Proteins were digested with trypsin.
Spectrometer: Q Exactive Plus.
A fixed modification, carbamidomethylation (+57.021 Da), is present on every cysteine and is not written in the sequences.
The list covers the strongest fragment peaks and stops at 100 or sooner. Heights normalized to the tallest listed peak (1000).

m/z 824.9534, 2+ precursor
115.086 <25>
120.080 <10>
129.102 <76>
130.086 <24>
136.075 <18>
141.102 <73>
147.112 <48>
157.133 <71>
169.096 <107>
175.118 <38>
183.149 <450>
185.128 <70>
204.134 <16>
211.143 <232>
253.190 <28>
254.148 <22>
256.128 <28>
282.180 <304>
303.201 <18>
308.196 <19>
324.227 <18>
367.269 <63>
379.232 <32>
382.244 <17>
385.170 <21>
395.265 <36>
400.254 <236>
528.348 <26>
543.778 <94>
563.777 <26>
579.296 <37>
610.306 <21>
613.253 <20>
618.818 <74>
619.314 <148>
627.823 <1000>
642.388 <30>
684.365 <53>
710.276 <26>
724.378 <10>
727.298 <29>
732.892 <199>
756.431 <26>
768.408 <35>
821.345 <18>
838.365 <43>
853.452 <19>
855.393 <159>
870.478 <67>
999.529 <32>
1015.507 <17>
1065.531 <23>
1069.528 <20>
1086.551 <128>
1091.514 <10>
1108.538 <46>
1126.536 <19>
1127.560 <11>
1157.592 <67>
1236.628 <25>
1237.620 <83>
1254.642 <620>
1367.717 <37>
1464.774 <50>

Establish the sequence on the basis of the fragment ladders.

For the precursor at m/z 824.9534 in charge state 2+, the neutral mass is 1647.892 Da.

For the y series, read from the C-terminus and start from water plus a proton (19.018):
y1 147.112: +128.094 = K
y(n) 303.201: +156.089 = perhaps R, or G + V (order unknown)
y(n) 400.254: +97.053 = P
y(n) 528.348: +128.094 = K
y(n) 642.388: +114.040 = N
y(n) 756.431: +114.043 = N
y(n) 870.478: +114.047 = N
y(n) 1086.551: +216.073 = perhaps D + T, or E + S (order unknown)
y(n) 1157.592: +71.041 = A
y(n) 1254.642: +97.050 = P
y(n) 1367.717: +113.075 = L/I
y(n) 1464.774: +97.057 = P
Gap between the last y ion and the whole peptide (MH+): 184.13 = perhaps A + L/I (order unknown)

b ladder, starting at 1.007 for a proton, read from the N-terminus:
b2 185.128: +184.121 = perhaps A + L/I (order unknown)
b3 282.180: +97.052 = P
b4 395.265: +113.085 = L/I

The steps fix [184.121]PLPA[216.073]NNNKP[156.089]K, where a mass stands for residues that they leave open. Read L as L or I.

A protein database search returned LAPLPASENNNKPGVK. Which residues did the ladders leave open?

184.121 Da is LA, whose residues add up to 184.121.
216.073 Da is SE, whose residues add up to 216.075.
156.089 Da is GV, whose residues add up to 156.090.
Its calculated mass is 1647.894 Da, and the precursor gives 1647.892.

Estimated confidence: 99%
Peak annotations:
147.112  y(1)
303.201  y(3)
400.254  y(4)
528.348  y(5)
642.388  y(6)
756.431  y(7)
870.478  y(8)
1086.551  y(10)
543.778  y(10)^2
1157.592  y(11)
579.296  y(11)^2
1254.642  y(12)
627.823  y(12)^2
1367.717  y(13)
684.365  y(13)^2
1464.774  y(14)
732.892  y(14)^2
768.408  y(15)^2
185.128  b(2)
282.180  b(3)
395.265  b(4)
129.102  y(1)-H2O
130.086  y(1)-NH3
382.244  y(4)-H2O
853.452  y(8)-NH3
1069.528  y(10)-NH3
1236.628  y(12)-H2O
1237.620  y(12)-NH3
618.818  y(12)-H2O^2
619.314  y(12)-NH3^2
724.378  y(14)-NH3^2
157.133  a(2)
367.269  a(4)
141.102  int(AP-CO)
169.096  int(AP)
183.149  int(PL-CO)
211.143  int(PL)
254.148  int(PGV)
256.128  int(PAS)
308.196  int(PLP)
379.232  int(APLP)
385.170  int(PASE)
613.253  int(PASENN)